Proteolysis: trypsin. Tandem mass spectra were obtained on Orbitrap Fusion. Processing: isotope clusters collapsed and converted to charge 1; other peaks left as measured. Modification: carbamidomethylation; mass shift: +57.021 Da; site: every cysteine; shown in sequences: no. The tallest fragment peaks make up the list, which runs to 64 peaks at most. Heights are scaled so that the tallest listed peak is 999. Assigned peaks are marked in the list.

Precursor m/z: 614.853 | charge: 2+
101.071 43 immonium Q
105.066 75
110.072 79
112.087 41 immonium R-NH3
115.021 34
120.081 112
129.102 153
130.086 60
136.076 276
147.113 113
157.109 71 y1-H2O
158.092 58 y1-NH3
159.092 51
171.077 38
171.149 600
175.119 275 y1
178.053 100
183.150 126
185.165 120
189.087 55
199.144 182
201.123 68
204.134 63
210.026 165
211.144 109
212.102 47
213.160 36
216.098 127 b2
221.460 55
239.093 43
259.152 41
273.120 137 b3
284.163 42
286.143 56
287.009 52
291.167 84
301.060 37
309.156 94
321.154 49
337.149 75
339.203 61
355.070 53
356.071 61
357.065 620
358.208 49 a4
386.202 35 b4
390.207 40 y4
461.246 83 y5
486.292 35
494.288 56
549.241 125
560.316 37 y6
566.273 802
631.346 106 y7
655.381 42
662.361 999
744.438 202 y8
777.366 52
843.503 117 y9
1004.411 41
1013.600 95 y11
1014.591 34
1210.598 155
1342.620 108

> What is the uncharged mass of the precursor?
First m/z − 1.00728, then × 2: 1227.691 Da.

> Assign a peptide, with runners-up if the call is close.
SQGLVLAVAGTGR 0.99

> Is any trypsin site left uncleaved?
None were missed.

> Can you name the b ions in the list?
b2, b3 and b4.

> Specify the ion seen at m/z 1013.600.
m/z: 1013.600 | Ion: y11 | Description: the last 11 residues (GLVLAVAGTGR), charge 1+

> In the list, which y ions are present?
y1, y4, y5, y6, y7, y8, y9 and y11.